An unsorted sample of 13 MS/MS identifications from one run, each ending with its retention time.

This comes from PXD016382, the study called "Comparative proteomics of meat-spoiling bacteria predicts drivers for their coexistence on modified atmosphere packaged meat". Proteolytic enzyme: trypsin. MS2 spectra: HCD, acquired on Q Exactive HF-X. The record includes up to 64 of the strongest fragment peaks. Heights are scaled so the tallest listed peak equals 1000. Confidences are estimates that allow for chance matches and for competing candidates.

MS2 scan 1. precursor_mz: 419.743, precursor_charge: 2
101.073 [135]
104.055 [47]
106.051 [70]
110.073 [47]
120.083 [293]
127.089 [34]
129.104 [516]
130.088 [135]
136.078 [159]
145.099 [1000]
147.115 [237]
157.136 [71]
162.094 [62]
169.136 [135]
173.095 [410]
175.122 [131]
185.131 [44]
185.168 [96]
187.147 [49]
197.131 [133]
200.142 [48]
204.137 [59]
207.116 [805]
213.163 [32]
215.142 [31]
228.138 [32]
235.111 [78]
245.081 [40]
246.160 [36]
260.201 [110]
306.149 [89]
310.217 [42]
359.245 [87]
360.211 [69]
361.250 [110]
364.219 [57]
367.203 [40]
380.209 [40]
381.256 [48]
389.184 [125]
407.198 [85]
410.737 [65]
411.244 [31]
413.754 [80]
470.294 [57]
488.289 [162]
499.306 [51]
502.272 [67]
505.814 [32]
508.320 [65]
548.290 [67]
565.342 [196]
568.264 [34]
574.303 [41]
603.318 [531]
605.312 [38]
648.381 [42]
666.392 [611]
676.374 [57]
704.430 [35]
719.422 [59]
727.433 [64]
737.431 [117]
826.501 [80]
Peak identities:
| m/z | ion |
|---|---|
| 147.115 | y1 +K |
| 260.201 | y2 +I |
| 361.250 | y3 +T |
| 508.320 | y4 +F |
| 565.342 | y5 +G |
| 666.392 | y6 +T |
| 737.431 | y7 +A |
| 173.095 | b2 +TA |
| 129.104 | y1-H2O |
| 130.088 | y1-NH3 |
| 648.381 | y6-H2O |
| 719.422 | y7-H2O |
| 360.211 | y7-H2O++ |
| 145.099 | a2 |
| 410.737 | p-H2O++ |
| 187.147 | int. TI-CO |
| 197.131 | int. TI-H2O |
| 215.142 | int. TI |
| 306.149 | int. TGF |
| 407.198 | int. TGFT |
| 120.083 | immonium F |
Proposed sequence: TATGFTIK
Certainty: very high, 99%
Retention time: 36.5 min

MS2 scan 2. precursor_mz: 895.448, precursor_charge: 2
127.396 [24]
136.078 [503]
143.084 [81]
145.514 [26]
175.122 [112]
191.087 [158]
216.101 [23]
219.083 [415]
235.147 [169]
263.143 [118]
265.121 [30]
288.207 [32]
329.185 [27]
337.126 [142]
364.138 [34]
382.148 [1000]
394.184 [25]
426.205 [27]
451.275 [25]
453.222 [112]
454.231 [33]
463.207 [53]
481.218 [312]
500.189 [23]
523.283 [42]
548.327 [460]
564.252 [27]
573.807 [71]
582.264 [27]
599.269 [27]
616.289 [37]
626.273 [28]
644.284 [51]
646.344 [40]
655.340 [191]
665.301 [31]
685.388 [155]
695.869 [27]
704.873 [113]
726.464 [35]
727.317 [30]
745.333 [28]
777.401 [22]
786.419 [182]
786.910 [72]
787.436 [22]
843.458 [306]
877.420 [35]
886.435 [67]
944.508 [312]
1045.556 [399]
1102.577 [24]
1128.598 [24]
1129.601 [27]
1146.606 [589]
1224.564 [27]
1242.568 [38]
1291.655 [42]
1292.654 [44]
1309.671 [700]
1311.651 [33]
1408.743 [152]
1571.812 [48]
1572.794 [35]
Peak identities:
| m/z | ion |
|---|---|
| 175.122 | y1 +R |
| 288.207 | y2 +L |
| 451.275 | y3 +Y |
| 548.327 | y4 +P |
| 685.388 | y5 +H |
| 843.458 | y7 +GT |
| 944.508 | y8 +T |
| 1045.556 | y9 +T |
| 523.283 | y9++ |
| 1146.606 | y10 +T |
| 573.807 | y10++ |
| 1309.671 | y11 +Y |
| 655.340 | y11++ |
| 1408.743 | y12 +V |
| 704.873 | y12++ |
| 1571.812 | y13 +Y |
| 219.083 | b2 +SM |
| 382.148 | b3 +Y |
| 481.218 | b4 +V |
| 644.284 | b5 +Y |
| 745.333 | b6 +T |
| 1242.568 | b11 |
| 1128.598 | y10-H2O |
| 1291.655 | y11-H2O |
| 1292.654 | y11-NH3 |
| 695.869 | y12-H2O++ |
| 777.401 | y13-H2O++ |
| 364.138 | b3-H2O |
| 463.207 | b4-H2O |
| 626.273 | b5-H2O |
| 727.317 | b6-H2O |
| 191.087 | a2 |
| 453.222 | a4 |
| 616.289 | a5 |
| 886.435 | p-H2O++ |
| 235.147 | int. YV-CO |
| 263.143 | int. YV |
| 265.121 | int. YT |
| 394.184 | int. MYV |
| 426.205 | int. YVY |
| 136.078 | immonium Y |
| 1129.601 | y10-H2O M+1 |
Proposed sequence: SMYVYTTTGTHPYLR
Certainty: very high, 99%
Retention time: 41.6 min

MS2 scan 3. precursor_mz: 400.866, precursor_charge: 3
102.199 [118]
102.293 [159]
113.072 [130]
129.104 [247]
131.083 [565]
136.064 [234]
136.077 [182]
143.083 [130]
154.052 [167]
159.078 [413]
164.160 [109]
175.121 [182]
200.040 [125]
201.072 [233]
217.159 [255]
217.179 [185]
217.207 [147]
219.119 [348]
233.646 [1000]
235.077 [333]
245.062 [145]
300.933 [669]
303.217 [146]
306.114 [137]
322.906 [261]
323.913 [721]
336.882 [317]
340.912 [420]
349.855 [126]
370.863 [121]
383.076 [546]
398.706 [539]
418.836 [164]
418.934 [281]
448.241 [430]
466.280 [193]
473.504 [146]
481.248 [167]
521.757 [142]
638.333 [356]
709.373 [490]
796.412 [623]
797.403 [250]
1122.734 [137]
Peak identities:
| m/z | ion |
|---|---|
| 175.121 | y1 +R |
| 303.217 | y2 +K |
| 466.280 | y3 +Y |
| 233.646 | y3++ |
| 638.333 | y5 +GD |
| 709.373 | y6 +A |
| 796.412 | y7 +S |
| 398.706 | y7++ |
| 448.241 | y8++ +V |
| 521.757 | y9++ +M(ox) |
| 159.078 | b2 +AS |
| 306.114 | b3 +M(ox) |
| 131.083 | a2 |
| 136.077 | immonium Y |
Proposed sequence: ASM(ox)VSAGDYKR
Certainty: very high, 99%
Retention time: 23.4 min

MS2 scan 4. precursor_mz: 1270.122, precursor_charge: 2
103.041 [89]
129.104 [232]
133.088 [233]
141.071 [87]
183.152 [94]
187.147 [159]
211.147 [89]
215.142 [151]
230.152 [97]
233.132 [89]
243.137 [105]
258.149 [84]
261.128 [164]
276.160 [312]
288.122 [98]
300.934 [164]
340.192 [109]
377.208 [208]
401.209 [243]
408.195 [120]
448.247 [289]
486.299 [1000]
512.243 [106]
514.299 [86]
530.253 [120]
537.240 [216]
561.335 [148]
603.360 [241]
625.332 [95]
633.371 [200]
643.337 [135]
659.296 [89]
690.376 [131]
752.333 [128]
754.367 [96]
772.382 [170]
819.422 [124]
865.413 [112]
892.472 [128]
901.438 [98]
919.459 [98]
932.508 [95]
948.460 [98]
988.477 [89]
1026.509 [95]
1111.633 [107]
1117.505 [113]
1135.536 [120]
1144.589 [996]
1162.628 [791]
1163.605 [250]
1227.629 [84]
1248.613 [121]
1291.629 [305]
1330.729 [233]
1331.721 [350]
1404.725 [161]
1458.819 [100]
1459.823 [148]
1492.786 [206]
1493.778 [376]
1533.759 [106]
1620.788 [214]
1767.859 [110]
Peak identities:
| m/z | ion |
|---|---|
| 276.160 | y2 +KE |
| 377.208 | y3 +T |
| 448.247 | y4 +A |
| 561.335 | y5 +L |
| 690.376 | y6 +E |
| 819.422 | y7 +E |
| 932.508 | y8 +L |
| 1144.589 | y10 +PD |
| 1291.629 | y11 +M(ox) |
| 1404.725 | y12 +L |
| 1533.759 | y13 +E |
| 1620.788 | y14 +S |
| 1767.859 | y15 +F |
| 215.142 | b2 +LT |
| 401.209 | b4 +AD |
| 514.299 | b5 +L |
| 643.337 | b6 +E |
| 772.382 | b7 +E |
| 919.459 | b8 +F |
| 1135.536 | b10 +SE |
| 1248.613 | b11 +L |
| 258.149 | y2-H2O |
| 1227.629 | y11-CH4SO |
| 625.332 | b6-H2O |
| 754.367 | b7-H2O |
| 901.438 | b8-H2O |
| 988.477 | b9-H2O |
| 187.147 | a2 |
| 486.299 | a5 |
| 288.122 | int. TAD |
Proposed sequence: LTADLEEFSELM(ox)PDLEELATKE
Certainty: very high, 98%
Retention time: 63.6 min

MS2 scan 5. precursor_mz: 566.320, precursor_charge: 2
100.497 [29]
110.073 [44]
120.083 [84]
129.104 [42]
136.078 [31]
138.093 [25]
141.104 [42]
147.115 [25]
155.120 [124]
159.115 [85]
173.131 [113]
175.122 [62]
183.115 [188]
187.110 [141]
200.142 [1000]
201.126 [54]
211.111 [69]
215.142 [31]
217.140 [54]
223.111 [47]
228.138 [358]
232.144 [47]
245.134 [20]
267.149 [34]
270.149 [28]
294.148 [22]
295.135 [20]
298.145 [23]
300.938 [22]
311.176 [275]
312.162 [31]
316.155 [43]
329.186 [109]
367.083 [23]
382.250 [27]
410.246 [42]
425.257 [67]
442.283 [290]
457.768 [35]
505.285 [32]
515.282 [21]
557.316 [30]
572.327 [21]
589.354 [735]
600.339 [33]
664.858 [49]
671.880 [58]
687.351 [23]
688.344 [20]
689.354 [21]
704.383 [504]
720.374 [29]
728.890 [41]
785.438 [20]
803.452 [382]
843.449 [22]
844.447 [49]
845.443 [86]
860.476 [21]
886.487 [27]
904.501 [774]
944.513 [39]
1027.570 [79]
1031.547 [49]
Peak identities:
| m/z | ion |
|---|---|
| 175.122 | y1 +R |
| 232.144 | y2 +G |
| 442.283 | y4 +PI |
| 589.354 | y5 +F |
| 704.383 | y6 +D |
| 803.452 | y7 +V |
| 904.501 | y8 +T |
| 228.138 | b2 +NL |
| 329.186 | b3 +T |
| 425.257 | y4-NH3 |
| 572.327 | y5-NH3 |
| 687.351 | y6-NH3 |
| 785.438 | y7-H2O |
| 886.487 | y8-H2O |
| 211.111 | b2-NH3 |
| 311.176 | b3-H2O |
| 312.162 | b3-NH3 |
| 410.246 | b4-H2O |
| 200.142 | a2 |
| 557.316 | p-H2O++ |
| 173.131 | int. TV-CO |
| 183.115 | int. TV-H2O |
| 201.126 | int. TV |
| 215.142 | int. LT |
| 245.134 | int. FP |
| 298.145 | int. TVD-H2O |
| 316.155 | int. TVD |
| 120.083 | immonium F |
Proposed sequence: NLTVDFPIGR
Certainty: very high, 99%
Retention time: 52.5 min

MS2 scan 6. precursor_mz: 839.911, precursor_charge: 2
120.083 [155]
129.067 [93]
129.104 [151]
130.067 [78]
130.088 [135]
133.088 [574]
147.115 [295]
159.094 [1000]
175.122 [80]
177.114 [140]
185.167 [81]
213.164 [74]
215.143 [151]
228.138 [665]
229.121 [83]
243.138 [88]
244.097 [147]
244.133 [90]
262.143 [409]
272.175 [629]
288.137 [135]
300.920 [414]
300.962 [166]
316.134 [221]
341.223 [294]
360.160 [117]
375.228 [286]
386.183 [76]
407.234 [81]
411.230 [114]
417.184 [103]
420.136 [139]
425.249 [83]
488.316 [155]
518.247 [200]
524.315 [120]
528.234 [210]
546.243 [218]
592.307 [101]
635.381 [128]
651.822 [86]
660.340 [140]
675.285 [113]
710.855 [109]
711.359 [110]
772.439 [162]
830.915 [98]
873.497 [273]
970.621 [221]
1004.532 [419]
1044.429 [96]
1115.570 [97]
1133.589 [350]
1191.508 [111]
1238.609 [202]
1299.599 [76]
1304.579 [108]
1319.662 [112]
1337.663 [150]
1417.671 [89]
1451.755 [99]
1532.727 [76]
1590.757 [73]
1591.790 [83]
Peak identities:
| m/z | ion |
|---|---|
| 147.115 | y1 +K |
| 262.143 | y2 +D |
| 375.228 | y3 +L |
| 488.316 | y4 +L |
| 635.381 | y5 +F |
| 772.439 | y6 +H |
| 873.497 | y7 +T |
| 1004.532 | y8 +M |
| 1133.589 | y9 +E |
| 1319.662 | y10 +W |
| 660.340 | y10++ |
| 710.855 | y11++ +T |
| 360.160 | b3 +(pyro)-QFT |
| 546.243 | b4 +W |
| 675.285 | b5 +E |
| 1044.429 | b8 +MTH |
| 1191.508 | b9 +F |
| 1304.579 | b10 +L |
| 1417.671 | b11 +L |
| 1532.727 | b12 +D |
| 129.104 | y1-H2O |
| 130.088 | y1-NH3 |
| 244.133 | y2-H2O |
| 1115.570 | y9-H2O |
| 651.822 | y10-NH3++ |
| 528.234 | b4-H2O |
| 518.247 | a4 |
| 830.915 | p-H2O++ |
| 229.121 | int. LD |
| 288.137 | int. TW |
| 316.134 | int. WE |
| 417.184 | int. TWE |
| 120.083 | immonium F |
| 159.094 | immonium W |
| 711.359 | y11++ M+1 |
Proposed sequence: (pyro)-QFTWEMTHFLLDK
Certainty: very high, 99%
Retention time: 67.0 min

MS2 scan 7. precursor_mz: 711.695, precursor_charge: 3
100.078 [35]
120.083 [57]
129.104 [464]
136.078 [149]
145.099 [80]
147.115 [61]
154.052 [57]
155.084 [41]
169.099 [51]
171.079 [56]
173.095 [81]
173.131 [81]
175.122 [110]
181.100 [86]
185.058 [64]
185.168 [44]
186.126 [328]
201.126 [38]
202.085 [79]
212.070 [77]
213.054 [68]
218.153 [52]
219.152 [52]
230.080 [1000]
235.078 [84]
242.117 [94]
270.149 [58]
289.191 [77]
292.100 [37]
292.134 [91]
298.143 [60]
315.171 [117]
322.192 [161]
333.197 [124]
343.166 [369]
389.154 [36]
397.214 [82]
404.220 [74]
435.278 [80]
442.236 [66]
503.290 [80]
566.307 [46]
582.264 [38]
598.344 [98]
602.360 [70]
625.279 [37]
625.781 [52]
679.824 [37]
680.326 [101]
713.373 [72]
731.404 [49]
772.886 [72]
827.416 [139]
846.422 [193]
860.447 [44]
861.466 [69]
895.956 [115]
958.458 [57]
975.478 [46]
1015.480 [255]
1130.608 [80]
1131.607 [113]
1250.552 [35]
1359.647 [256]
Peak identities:
| m/z | ion |
|---|---|
| 147.115 | y1 +K |
| 218.153 | y2 +A |
| 289.191 | y3 +A |
| 145.099 | y3++ |
| 404.220 | y4 +D |
| 503.290 | y5 +V |
| 602.360 | y6 +V |
| 731.404 | y7 +E |
| 860.447 | y8 +E |
| 975.478 | y9 +D |
| 1359.647 | y13 |
| 680.326 | y13++ |
| 772.886 | y15++ +GK |
| 846.422 | y16++ +F |
| 895.956 | y17++ +V |
| 230.080 | b2 +DN |
| 343.166 | b3 +I |
| 442.236 | b4 +V |
| 958.458 | b18++ |
| 129.104 | y1-H2O |
| 201.126 | y2-NH3 |
| 212.070 | b2-H2O |
| 213.054 | b2-NH3 |
| 202.085 | a2 |
| 315.171 | a3 |
| 186.126 | int. GK |
| 333.197 | int. FGK |
| 120.083 | immonium F |
Proposed sequence: DNIVFGKPDATDEEVVDAAK
Certainty: very high, 99%
Apparently also in the isolation window: ATSM(ox)GMNDYIFR (2+), giving b2 173.095, y1 175.122, y2 322.192, y3 435.278, y4 598.344, y5 713.373, y6 827.416, y8 1015.480
Retention time: 45.5 min

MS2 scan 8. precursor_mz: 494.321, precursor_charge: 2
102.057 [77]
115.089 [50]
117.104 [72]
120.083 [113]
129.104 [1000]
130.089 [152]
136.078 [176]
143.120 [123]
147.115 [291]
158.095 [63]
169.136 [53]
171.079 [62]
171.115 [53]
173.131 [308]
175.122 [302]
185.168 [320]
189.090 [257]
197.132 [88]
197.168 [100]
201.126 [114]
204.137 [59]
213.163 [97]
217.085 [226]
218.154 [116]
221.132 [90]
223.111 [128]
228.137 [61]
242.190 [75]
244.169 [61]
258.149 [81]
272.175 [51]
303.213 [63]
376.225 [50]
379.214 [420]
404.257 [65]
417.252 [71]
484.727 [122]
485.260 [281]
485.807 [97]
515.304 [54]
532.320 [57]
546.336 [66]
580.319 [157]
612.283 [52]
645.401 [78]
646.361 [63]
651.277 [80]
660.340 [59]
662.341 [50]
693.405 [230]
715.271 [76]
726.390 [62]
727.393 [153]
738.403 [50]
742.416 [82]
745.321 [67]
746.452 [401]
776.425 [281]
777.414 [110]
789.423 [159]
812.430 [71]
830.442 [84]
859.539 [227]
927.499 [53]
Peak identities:
| m/z | ion |
|---|---|
| 147.115 | y1 +K |
| 218.154 | y2 +A |
| 404.257 | y4 +SV |
| 532.320 | y5 +Q |
| 645.401 | y6 +L |
| 746.452 | y7 +T |
| 859.539 | y8 +L |
| 242.190 | b2 +KL |
| 129.104 | y1-H2O |
| 130.089 | y1-NH3 |
| 201.126 | y2-NH3 |
| 258.149 | y5-NH3++ |
| 485.807 | p-NH3++ |
Proposed sequence: KLTLQSVAK
Certainty: very high, 99%
Retention time: 33.1 min

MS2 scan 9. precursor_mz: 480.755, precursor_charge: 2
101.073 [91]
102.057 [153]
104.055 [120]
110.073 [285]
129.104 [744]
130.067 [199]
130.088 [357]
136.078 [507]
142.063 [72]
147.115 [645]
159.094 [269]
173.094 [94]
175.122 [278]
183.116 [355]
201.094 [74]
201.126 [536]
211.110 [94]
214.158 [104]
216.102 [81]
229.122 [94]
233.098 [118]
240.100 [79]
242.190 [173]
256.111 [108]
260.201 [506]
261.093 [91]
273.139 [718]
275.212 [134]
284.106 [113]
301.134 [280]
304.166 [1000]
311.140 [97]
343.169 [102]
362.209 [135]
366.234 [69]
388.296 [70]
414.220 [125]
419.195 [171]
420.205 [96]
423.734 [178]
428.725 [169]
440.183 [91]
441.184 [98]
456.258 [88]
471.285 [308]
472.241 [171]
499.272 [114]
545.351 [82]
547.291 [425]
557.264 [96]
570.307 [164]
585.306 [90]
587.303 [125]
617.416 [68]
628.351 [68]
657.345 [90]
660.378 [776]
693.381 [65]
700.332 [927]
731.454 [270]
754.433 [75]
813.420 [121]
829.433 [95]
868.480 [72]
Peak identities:
| m/z | ion |
|---|---|
| 175.122 | y1 +R |
| 304.166 | y2 +E |
| 419.195 | y3 +D |
| 547.291 | y4 +K |
| 660.378 | y5 +L |
| 423.734 | y6++ +W |
| 301.134 | b2 +NW |
| 414.220 | b3 +L |
| 657.345 | b5 +KD |
| 829.433 | y6-NH3 |
| 284.106 | b2-NH3 |
| 273.139 | a2 |
| 472.241 | p-NH3++ |
| 102.057 | immonium E |
| 159.094 | immonium W |
Proposed sequence: NWLKDER
Certainty: very high, 99%
Retention time: 31.3 min

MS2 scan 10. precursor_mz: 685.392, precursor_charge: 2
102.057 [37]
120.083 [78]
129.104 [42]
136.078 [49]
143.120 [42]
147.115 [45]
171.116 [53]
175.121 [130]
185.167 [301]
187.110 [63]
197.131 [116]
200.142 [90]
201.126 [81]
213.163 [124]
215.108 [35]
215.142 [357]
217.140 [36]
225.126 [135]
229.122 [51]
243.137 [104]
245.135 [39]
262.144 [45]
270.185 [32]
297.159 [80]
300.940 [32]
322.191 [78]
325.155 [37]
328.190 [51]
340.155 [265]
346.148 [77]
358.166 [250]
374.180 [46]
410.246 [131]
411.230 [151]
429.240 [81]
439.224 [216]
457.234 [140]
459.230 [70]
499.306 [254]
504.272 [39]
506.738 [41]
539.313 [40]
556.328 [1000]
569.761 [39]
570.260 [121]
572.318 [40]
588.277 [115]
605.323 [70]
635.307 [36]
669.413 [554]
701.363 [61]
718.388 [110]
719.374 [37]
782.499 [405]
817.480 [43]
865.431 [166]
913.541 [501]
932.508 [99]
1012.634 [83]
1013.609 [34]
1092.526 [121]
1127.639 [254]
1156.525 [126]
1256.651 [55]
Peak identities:
| m/z | ion |
|---|---|
| 175.121 | y1 +R |
| 499.306 | y4 +PQV |
| 556.328 | y5 +G |
| 669.413 | y6 +L |
| 782.499 | y7 +L |
| 913.541 | y8 +M |
| 1127.639 | y10 +DV |
| 243.137 | b2 +EI |
| 358.166 | b3 +D |
| 457.234 | b4 +V |
| 588.277 | b5 +M |
| 701.363 | b6 +L |
| 225.126 | b2-H2O |
| 340.155 | b3-H2O |
| 439.224 | b4-H2O |
| 102.057 | a1 |
| 215.142 | a2 |
| 429.240 | a4 |
| 143.120 | int. LG-CO |
| 171.116 | int. LG |
| 187.110 | int. DV-CO |
| 201.126 | int. ID-CO |
| 215.108 | int. DV |
| 217.140 | int. ML-CO |
| 229.122 | int. ID |
| 245.135 | int. ML |
| 328.190 | int. IDV |
| 346.148 | int. DVM |
| 459.230 | int. IDVM |
Proposed sequence: EIDVMLLGPQVR
Certainty: very high, 99%
Retention time: 56.3 min

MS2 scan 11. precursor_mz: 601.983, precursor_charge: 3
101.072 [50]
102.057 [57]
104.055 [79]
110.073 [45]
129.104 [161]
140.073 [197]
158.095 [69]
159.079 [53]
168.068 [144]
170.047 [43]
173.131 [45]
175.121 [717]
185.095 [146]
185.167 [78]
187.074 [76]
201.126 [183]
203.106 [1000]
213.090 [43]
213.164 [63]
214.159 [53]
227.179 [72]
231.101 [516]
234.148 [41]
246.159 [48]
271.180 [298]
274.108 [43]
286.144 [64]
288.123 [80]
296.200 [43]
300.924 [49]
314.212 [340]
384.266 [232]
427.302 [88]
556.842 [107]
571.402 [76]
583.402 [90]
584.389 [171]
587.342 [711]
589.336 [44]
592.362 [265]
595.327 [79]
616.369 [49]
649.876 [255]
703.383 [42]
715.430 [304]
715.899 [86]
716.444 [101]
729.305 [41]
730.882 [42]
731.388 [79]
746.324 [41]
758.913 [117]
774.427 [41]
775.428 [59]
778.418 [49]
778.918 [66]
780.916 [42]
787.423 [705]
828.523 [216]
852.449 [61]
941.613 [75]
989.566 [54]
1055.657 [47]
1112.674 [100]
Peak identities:
| m/z | ion |
|---|---|
| 175.121 | y1 +R |
| 246.159 | y2 +A |
| 587.342 | y5 +PML |
| 828.523 | y7 +LK |
| 941.613 | y8 +L |
| 1055.657 | y9 +N |
| 1112.674 | y10 +G |
| 556.842 | y10++ |
| 592.362 | y11++ +A |
| 649.876 | y12++ +D |
| 758.913 | y14++ +SM |
| 787.423 | y15++ +G |
| 231.101 | b2 +TE |
| 288.123 | b3 +G |
| 158.095 | y1-NH3 |
| 778.418 | y15-H2O++ |
| 778.918 | y15-NH3++ |
| 213.090 | b2-H2O |
| 203.106 | a2 |
| 159.079 | int. EG-CO |
| 187.074 | int. EG |
| 227.179 | int. LL |
| 274.108 | int. EGS |
| 102.057 | immonium E |
| 104.055 | immonium M |
Proposed sequence: TEGSMDAGNLLKPMLAR
Certainty: very high, 99%
Retention time: 51.5 min

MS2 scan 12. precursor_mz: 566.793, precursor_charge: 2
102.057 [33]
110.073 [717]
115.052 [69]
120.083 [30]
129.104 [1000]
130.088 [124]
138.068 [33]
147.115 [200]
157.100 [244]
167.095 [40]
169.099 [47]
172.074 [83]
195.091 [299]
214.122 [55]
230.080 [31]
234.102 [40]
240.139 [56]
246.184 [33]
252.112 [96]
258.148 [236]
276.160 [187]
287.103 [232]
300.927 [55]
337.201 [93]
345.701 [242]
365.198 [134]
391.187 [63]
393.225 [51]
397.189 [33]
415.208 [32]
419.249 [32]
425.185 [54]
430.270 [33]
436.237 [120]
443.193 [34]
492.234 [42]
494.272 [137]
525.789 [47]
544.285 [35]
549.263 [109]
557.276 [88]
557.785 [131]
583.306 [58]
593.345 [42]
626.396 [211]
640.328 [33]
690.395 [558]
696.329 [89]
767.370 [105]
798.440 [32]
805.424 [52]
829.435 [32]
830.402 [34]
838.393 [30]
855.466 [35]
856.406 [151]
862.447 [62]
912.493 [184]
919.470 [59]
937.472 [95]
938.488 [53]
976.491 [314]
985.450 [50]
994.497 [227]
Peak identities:
| m/z | ion |
|---|---|
| 147.115 | y1 +K |
| 246.184 | y2 +V |
| 393.225 | y3 +M(ox) |
| 494.272 | y4 +T |
| 593.345 | y5 +V |
| 690.395 | y6 +P |
| 345.701 | y6++ |
| 805.424 | y7 +D |
| 862.447 | y8 +G |
| 919.470 | y9 +G |
| 976.491 | y10 +G |
| 157.100 | b2 +GV |
| 214.122 | b3 +G |
| 443.193 | b6 +GGD |
| 130.088 | y1-NH3 |
| 430.270 | y4-CH4SO |
| 626.396 | y6-CH4SO |
| 855.466 | y9-CH4SO |
| 912.493 | y10-CH4SO |
| 425.185 | b6-H2O |
| 129.104 | a2 |
| 557.785 | p-H2O++ |
| 115.052 | int. GG |
| 172.074 | int. GGG |
| 230.080 | int. GGD |
| 287.103 | int. GGGD |
| 544.285 | int. PVTM(ox)V |
Proposed sequence: GVGGGDPVTM(ox)VK
Certainty: very high, 99%
Apparently also in the isolation window: HGGIAFGTDEK (2+), giving b2 195.091, b3 252.112, y2 276.160, b4 365.198, y3 391.187, b5 436.237, y4 492.234, y5 549.263, b6 583.306, b7 640.328, y6 696.329, y7 767.370, b9 856.406, y9 937.472, b10 985.450, y10 994.497
Retention time: 31.8 min

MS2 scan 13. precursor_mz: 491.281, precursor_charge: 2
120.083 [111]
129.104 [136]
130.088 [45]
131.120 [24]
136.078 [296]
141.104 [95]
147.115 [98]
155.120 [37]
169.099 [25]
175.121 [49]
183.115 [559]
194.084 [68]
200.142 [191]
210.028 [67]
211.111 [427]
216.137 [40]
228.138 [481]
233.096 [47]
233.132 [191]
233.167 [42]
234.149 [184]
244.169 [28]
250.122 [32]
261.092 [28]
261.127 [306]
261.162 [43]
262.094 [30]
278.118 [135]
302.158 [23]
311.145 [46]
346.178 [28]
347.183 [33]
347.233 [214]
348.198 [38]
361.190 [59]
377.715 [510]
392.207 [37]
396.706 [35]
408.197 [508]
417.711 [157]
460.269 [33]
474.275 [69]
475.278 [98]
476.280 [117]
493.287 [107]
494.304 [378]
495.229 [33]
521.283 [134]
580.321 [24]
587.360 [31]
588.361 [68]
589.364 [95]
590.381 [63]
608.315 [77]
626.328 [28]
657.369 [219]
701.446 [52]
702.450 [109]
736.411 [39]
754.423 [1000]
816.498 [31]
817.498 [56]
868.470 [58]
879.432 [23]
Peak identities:
| m/z | ion |
|---|---|
| 147.115 | y1 +K |
| 234.149 | y2 +S |
| 347.233 | y3 +L |
| 494.304 | y4 +F |
| 657.369 | y5 +Y |
| 754.423 | y6 +P |
| 377.715 | y6++ |
| 868.470 | y7 +N |
| 228.138 | b2 +LN |
| 129.104 | y1-H2O |
| 130.088 | y1-NH3 |
| 216.137 | y2-H2O |
| 736.411 | y6-H2O |
| 211.111 | b2-NH3 |
| 200.142 | a2 |
| 233.132 | int. PY-CO |
| 233.167 | int. FL-CO |
| 261.127 | int. PY |
| 261.162 | int. FL |
| 311.145 | int. YF |
| 348.198 | int. FLS |
| 408.197 | int. PYF |
| 521.283 | int. PYFL |
| 608.315 | int. PYFLS |
| 120.083 | immonium F |
| 136.078 | immonium Y |
Proposed sequence: LNPYFLSK
Certainty: very high, 99%
Retention time: 45.5 min